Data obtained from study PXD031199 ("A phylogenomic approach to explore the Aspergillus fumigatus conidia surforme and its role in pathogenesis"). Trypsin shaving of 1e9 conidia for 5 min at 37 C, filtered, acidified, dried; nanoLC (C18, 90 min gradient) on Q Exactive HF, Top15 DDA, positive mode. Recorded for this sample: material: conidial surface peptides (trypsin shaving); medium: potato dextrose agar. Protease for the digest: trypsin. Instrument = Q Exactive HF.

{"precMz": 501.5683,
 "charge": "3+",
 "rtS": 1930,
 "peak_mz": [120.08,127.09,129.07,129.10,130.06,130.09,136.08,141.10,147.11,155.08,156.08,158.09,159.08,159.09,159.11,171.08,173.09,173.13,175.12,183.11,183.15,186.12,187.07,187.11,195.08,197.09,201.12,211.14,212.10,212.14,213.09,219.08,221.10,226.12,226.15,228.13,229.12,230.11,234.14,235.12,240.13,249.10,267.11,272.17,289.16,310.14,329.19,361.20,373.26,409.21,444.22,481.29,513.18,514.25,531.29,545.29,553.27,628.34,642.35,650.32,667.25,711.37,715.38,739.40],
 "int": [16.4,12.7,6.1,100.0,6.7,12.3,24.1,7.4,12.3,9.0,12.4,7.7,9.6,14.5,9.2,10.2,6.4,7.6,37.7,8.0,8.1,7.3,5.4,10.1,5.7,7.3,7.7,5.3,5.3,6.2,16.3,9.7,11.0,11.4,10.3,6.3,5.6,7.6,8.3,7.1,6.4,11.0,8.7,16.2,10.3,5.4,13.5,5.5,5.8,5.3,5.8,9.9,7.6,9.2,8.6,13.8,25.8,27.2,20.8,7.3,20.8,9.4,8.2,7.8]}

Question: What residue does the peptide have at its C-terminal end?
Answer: Lysine (K).

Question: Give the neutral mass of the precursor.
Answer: From (m/z − 1.00728) × 3 we get 1501.683 Da.

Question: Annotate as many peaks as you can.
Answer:
147.11 → y(1) +K
234.14 → y(2) +S
545.29 → y(5) +PDV
642.35 → y(6) +P
739.40 → y(7) +P
513.18 → b(4)
667.25 → b(6) +PG
129.10 → y(1)-H2O
130.09 → y(1)-NH3
361.20 → y(7)-H2O^2
219.08 → a(2)

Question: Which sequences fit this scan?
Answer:
1. DMEHPGPPPPDVSK - 0.99

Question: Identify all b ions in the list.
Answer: b4 and b6.